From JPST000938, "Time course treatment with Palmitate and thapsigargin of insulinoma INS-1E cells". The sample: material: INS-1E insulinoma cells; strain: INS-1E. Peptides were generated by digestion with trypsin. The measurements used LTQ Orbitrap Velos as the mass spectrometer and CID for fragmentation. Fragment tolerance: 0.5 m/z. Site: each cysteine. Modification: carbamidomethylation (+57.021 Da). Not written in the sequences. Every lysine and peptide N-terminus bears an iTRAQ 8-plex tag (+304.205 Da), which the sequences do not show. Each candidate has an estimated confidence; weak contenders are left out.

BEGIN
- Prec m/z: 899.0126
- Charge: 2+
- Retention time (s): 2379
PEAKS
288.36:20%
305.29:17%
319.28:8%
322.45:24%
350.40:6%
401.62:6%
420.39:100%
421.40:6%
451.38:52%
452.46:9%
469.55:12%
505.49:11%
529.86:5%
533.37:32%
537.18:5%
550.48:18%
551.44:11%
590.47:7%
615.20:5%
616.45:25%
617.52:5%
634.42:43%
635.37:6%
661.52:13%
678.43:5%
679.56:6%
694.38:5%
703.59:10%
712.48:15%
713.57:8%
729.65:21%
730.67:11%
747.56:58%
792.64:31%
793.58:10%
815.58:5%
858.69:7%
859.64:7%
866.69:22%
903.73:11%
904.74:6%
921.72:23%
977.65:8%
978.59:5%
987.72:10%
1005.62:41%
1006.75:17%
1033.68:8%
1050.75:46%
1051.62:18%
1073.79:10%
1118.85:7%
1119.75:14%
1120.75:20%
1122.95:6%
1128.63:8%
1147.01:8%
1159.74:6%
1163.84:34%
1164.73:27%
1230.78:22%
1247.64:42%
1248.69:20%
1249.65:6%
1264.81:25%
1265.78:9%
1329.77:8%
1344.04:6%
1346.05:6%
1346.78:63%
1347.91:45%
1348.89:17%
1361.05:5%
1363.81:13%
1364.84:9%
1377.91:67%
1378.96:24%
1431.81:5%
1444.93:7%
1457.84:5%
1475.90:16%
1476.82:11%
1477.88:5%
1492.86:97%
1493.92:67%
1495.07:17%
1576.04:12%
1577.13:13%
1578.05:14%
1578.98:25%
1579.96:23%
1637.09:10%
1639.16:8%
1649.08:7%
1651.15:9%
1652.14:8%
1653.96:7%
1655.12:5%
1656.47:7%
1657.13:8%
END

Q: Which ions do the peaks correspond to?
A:
451.38 y1+ +K
550.48 y2+ +V
678.43 y3+ +Q
792.64 y4+ +N
921.72 y5+ +E
1050.75 y6+ +E
1163.84 y7+ +L
1264.81 y8+ +T
1377.91 y9+ +L
420.39 b1+ +D
533.37 b2+ +L
634.42 b3+ +T
747.56 b4+ +L
1005.62 b6+ +EE
1119.75 b7+ +N
1247.64 b8+ +Q
1346.78 b9+ +V
661.52 y3-NH3+
1033.68 y6-NH3+
616.45 b3-H2O+
729.65 b4-H2O+
858.69 b5-H2O+
987.72 b6-H2O+
1230.78 b8-NH3+
1329.77 b9-NH3+
505.49 a2+
977.65 a6+
421.40 b1+ M+1
452.46 y1+ M+1
617.52 b3-H2O+ M+1
635.37 b3+ M+1
730.67 b4-H2O+ M+1
793.58 y4+ M+1
1006.75 b6+ M+1
1051.62 y6+ M+1
1164.73 y7+ M+1
1248.69 b8+ M+1
1265.78 y8+ M+1
1347.91 b9+ M+1
1378.96 y9+ M+1

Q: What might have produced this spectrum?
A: DLTLEENQVK [near certain, 99%]